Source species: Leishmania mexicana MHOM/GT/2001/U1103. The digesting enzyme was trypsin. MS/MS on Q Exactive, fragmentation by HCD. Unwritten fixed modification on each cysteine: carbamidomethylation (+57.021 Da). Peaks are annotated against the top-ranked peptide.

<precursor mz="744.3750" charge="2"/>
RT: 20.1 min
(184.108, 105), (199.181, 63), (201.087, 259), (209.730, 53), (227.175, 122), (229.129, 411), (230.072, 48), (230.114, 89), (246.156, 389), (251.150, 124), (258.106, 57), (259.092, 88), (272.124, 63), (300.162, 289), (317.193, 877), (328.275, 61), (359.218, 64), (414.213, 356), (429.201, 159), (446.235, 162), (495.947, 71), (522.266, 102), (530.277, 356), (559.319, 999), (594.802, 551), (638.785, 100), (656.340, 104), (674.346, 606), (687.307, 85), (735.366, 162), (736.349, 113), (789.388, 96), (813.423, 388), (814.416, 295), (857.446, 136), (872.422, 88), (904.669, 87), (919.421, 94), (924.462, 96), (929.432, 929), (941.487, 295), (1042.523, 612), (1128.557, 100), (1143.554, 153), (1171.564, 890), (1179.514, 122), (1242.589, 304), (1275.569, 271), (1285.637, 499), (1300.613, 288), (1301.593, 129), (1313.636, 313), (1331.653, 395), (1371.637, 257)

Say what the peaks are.
- 246.156: y2+ +AR
- 317.193: y3+ +A
- 446.235: y4+ +E
- 559.319: y5+ +I
- 674.346: y6+ +D
- 530.277: y9++ +TQR
- 594.802: y10++ +E
- 429.201: b4+
- 929.432: b8+
- 1042.523: b9+ +I
- 1171.564: b10+ +E
- 1242.589: b11+ +A
- 1313.636: b12+ +A
- 229.129: y2-NH3+
- 300.162: y3-NH3+
- 656.340: y6-H2O+
- 813.423: y7-NH3+
- 941.487: y8-NH3+
- 1300.613: y11-NH3+
- 1371.637: y12-NH3+
- 1285.637: a12+
- 735.366: precursor-H2O++
- 201.087: internal AE
- 230.114: internal TQ
- 259.092: internal EE
- 272.124: internal EAA

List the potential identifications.
VAEETQRDIEAAR
Assignment confidence: 99%
Competing matches: n/a

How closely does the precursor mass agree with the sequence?
Compared with the calculated m/z (744.3761), the error amounts to -1.4 ppm.

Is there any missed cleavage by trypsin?
Cleavage did not occur after R7; the total is 1.

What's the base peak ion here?
m/z 559.319 corresponds to y5+, i.e. the last 5 residues (IEAAR), charge 1+.